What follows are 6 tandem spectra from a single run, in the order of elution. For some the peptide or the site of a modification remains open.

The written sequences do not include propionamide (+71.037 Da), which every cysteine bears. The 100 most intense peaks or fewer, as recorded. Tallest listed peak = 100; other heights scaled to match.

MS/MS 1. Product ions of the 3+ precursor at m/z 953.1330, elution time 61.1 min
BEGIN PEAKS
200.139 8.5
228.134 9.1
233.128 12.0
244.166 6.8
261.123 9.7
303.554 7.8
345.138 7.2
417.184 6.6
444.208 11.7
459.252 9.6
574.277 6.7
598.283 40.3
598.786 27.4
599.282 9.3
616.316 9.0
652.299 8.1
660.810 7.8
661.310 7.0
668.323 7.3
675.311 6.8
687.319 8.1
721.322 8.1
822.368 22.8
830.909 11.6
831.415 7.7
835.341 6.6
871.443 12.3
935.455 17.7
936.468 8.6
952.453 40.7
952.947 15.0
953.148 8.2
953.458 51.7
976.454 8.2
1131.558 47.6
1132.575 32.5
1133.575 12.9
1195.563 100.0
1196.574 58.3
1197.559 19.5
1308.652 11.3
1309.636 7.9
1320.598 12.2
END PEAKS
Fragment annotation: y2 244.17, y5 459.25, y6 574.28, y7 721.32, y8 822.37, y9 935.46, y11 1195.56, y11++ 598.28, y12 1308.65, b2 200.14, b5 616.32, b12 1320.60, b12++ 660.81, b15++ 830.91, b12-NH3++ 652.30, internal VQ 228.13, internal PY-CO 233.13, internal PY 261.12, internal QTD 345.14, internal VQTD 444.21, y11++ isotope 598.79, y11++ 2nd isotope 599.28, b12++ isotope 661.31, b15++ isotope 831.42, y11 isotope 1196.57
Best candidate: AKCELSSSVQTDINLPYLTM[+15.9949]DASGPK at M+2 - fairly high, 90%

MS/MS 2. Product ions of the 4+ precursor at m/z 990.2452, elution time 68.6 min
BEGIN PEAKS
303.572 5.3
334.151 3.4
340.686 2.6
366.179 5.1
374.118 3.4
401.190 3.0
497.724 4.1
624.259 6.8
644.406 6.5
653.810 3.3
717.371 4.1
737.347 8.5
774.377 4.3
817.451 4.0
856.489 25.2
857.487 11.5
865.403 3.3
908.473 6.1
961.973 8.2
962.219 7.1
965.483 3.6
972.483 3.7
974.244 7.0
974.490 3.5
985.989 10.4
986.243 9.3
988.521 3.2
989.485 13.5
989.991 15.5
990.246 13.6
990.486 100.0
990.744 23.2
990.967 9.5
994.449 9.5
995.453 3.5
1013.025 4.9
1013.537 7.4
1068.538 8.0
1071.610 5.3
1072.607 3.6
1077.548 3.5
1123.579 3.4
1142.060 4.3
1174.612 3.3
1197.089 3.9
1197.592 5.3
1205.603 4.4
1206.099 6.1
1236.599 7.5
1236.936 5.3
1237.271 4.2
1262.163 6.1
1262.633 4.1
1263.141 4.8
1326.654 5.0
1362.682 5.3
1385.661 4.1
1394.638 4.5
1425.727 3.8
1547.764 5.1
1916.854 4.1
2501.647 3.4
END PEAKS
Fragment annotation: y6 644.41, y8 856.49, y10 1071.61, y18++ 1013.03, y19++ 1077.55, y20++ 1142.06, y22++ 1262.63, y23++ 1326.65, y24+++ 908.47, y32+++ 1236.60, y33++++ 961.97, b3 366.18, b5 624.26, b6 737.35, b7 865.40, b8 994.45, b8++ 497.72, b11++ 653.81, b13 1547.76, b13++ 774.38, b23++ 1394.64, y19-H2O++ 1068.54, b16-NH3 1916.85, b20-H2O++ 1197.09, precursor-CH4SO++++ 974.24, precursor-NH3++++ 985.99, internal DEE 374.12, y8 isotope 857.49, y33++++ isotope 962.22, precursor-CH4SO++++ isotope 974.49, precursor-NH3++++ isotope 986.24, b8 isotope 995.45, y10 isotope 1072.61, b20-H2O++ isotope 1197.59, y32+++ isotope 1236.94, y32+++ 2nd isotope 1237.27, y22++ isotope 1263.14
Best candidate: LHDEEIQELQAQIQEQ[+0.9840]HVQIDM[+15.9949]DVSKPDLTAALR - medium, 70%; LHDEEIQELQAQIQEQHVQIDM[+15.9949]DVSKPDLTAALR at M+1 - very low, 10%; LHDEEIQELQAQIQEQHVQ[+0.9840]IDM[+15.9949]DVSKPDLTAALR - very low, 5%; another sequence or form - very low, 15%

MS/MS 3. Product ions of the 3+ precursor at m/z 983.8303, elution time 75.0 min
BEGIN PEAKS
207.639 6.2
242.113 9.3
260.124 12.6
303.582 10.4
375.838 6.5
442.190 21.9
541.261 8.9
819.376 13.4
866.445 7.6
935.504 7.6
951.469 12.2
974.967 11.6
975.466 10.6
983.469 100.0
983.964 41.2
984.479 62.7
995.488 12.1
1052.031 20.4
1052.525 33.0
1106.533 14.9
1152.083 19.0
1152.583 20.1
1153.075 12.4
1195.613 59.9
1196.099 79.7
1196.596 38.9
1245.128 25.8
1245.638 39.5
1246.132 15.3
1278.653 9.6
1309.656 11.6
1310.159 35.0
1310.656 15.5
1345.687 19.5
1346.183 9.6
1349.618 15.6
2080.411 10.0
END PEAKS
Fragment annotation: y7 819.38, y10 1106.53, y13 1349.62, y16++ 866.45, y18++ 995.49, y19++ 1052.03, y21++ 1152.08, y22++ 1195.61, y23++ 1245.13, y24++ 1309.66, b3 260.12, b3-H2O 242.11, b5-H2O 442.19, b6-H2O 541.26, y19++ isotope 1052.53, y21++ isotope 1152.58, y23++ isotope 1245.64, y23++ 2nd isotope 1246.13, y24++ isotope 1310.16, y24++ 2nd isotope 1310.66
Best candidate: TGTAEVSSILEERILGADTSVDLEETGR at M+1 - fairly high, 90%

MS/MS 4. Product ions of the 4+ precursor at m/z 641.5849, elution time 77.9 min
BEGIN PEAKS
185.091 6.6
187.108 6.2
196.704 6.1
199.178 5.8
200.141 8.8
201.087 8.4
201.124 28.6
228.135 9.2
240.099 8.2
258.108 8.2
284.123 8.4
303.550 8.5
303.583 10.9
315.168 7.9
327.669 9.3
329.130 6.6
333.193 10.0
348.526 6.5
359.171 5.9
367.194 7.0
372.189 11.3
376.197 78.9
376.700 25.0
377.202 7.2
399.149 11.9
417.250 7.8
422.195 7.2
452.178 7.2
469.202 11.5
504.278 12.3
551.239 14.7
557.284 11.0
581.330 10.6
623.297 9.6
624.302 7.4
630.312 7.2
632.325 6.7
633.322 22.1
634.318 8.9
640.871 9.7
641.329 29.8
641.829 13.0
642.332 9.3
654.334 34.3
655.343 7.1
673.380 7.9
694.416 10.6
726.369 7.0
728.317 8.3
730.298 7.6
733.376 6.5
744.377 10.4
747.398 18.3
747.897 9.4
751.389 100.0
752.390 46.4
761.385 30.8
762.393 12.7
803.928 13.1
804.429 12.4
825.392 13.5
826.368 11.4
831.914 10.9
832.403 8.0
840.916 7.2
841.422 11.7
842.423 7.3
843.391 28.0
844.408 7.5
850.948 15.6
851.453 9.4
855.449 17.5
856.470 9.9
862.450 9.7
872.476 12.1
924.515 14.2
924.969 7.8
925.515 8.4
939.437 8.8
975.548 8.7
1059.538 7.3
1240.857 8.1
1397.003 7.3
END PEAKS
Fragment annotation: y2 333.19, y4 557.28, y5 654.33, y5++ 327.67, y6 751.39, y6++ 376.20, y13++ 747.40, y14++ 803.93, b8 843.39, y6-H2O 733.38, y6-H2O++ 367.19, b3-NH3 240.10, b5-H2O 469.20, b8-NH3 826.37, b9-NH3 939.44, b16-H2O++ 840.92, b16-NH3++ 841.42, internal PS 185.09, internal AK 200.14, internal AE 201.09, internal TV 201.12, internal VQ 228.14, internal QE 258.11, internal AKD 315.17, y6++ isotope 376.70, y6++ 2nd isotope 377.20, y5 isotope 655.34, y13++ isotope 747.90, y6 isotope 752.39, y14++ isotope 804.43
Best candidate: QGAETVQELLEVAKDSIPPSHWK at M+1 - fairly high, 90%

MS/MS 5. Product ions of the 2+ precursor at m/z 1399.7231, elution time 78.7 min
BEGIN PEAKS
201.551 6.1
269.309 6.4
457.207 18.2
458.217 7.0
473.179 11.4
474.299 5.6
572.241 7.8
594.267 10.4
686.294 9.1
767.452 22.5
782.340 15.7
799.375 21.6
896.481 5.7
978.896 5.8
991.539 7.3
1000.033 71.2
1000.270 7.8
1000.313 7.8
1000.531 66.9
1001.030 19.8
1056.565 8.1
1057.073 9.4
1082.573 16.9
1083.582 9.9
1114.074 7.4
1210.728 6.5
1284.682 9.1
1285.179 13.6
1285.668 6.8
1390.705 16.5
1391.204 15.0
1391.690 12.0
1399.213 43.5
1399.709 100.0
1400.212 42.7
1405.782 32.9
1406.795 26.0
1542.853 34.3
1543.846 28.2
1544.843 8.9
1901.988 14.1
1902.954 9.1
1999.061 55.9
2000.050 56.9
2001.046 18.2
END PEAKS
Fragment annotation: y4 474.30, y7 767.45, y8 896.48, y9 1082.57, y12 1405.78, y13 1542.85, y16 1901.99, y17 1999.06, y17++ 1000.03, y18++ 1056.57, y22++ 1284.68, b4 473.18, b5 572.24, b6 686.29, b7 799.38, b7-NH3 782.34, precursor-NH3++ 1390.71, precursor++ 1399.21, internal PPFD 457.21, internal PPFDH 594.27, y17++ isotope 1000.53, y17++ 2nd isotope 1001.03, y18++ isotope 1057.07, y9 isotope 1083.58, y22++ isotope 1285.18, precursor-NH3++ isotope 1391.20, precursor++ isotope 1399.71, precursor++ 2nd isotope 1400.21, y12 isotope 1406.80, y13 isotope 1543.85, y13 2nd isotope 1544.84, y17 isotope 2000.05, y17 2nd isotope 2001.05
Best candidate: NDGWVNLPPFDHPLIWEGHVSLVR at M+1 - high, 99%

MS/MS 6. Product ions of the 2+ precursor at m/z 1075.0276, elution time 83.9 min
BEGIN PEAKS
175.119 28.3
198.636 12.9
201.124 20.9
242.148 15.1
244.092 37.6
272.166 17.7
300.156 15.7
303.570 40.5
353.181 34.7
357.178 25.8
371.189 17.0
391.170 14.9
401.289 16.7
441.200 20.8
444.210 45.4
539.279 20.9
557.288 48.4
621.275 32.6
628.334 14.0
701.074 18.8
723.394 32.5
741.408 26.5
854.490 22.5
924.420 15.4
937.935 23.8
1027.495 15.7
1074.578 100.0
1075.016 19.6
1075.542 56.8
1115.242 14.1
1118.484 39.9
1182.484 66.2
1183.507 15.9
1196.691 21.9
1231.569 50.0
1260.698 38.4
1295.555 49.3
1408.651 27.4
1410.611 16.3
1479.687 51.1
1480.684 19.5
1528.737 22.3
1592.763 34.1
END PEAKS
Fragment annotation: y5 621.28, y10 1182.48, y11 1295.56, y12 1408.65, y13 1479.69, y14 1592.76, b2 201.12, b4 444.21, b5 557.29, b7 741.41, b8 854.49, y10-CH4SO 1118.48, y11-CH4SO 1231.57, b5-H2O 539.28, b7-H2O 723.39, internal LQ 242.15, internal QD 244.09, internal LQD 357.18, y13 isotope 1480.68
Best candidate: SLQDIIAILGM[+15.9949]DELSE[+14.0157]EDK - very low, 20%; SLQDIIAILGM[+15.9949]DELSEE[+14.0157]DK - very low, 20%; another sequence or form - low, 60%
Same sequence; the site is what is uncertain.

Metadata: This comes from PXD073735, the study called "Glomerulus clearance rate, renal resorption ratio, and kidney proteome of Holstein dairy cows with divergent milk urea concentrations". This sample is of Bos taurus origin. Conditions of this sample: strain: German Holstein; material: kidney cortex and medulla; medium: total mixed ration, 15% crude protein. Proteins were proteolysed with trypsin. Mass spectrometer: Q Exactive HF.